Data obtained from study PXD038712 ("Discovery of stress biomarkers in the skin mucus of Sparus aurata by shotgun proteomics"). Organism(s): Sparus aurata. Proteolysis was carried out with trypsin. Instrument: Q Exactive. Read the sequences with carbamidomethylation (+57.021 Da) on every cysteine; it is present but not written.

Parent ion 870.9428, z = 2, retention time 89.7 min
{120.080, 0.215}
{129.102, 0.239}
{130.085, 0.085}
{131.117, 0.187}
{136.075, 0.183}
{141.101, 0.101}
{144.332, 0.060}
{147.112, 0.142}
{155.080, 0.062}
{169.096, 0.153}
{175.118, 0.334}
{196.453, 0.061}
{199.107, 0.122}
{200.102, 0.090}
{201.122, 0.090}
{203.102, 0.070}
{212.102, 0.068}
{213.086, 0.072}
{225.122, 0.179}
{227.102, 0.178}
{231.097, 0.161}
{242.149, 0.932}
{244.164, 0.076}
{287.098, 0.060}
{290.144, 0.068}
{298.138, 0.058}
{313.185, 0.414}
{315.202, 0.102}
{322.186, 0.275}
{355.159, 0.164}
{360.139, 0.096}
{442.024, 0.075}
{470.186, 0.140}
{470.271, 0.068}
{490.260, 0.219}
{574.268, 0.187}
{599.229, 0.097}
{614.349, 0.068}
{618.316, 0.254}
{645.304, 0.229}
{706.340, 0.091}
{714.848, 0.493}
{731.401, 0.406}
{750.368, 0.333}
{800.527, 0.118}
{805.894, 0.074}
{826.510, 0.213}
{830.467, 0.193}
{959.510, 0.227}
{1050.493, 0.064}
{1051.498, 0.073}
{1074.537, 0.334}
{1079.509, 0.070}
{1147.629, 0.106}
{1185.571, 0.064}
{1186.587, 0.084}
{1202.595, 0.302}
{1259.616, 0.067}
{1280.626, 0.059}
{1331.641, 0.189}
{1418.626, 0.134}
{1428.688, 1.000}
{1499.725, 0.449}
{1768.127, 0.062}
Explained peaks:
y1: 175.118
y2: 290.144
y4: 490.260
y5: 618.316
y6: 731.401
y7: 830.467
y8: 959.510
y9: 1074.537
y10: 1202.595
y11: 1331.641
y12: 1428.688
y12++: 714.848
y13: 1499.725
y13++: 750.368
b2: 242.149
b3: 313.185
y10-NH3: 1185.571
y12-NH3++: 706.340
b2-NH3: 225.122
int(AP-CO): 141.101
int(AP): 169.096
int(PE-CO): 199.107
int(QA): 200.102
int(SI): 201.122
int(PE): 227.102
int(APE): 298.138
int(PEQ): 355.159
int(PEQD): 470.186
int(PEQDE): 599.229
Rank 1: IQAPEQDEVLQSIDR
Confidence: 0.99
Modifications: none | Theoretical neutral mass: 1739.8690 Da | Error: +1.2 ppm | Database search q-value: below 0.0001 | Protein match: NCK interacting protein with SH3 domain (NCKIPSD, A0A671YPU9) | Residues: 56-70 | Species: Sparus aurata | Measured neutral mass: 1739.871 Da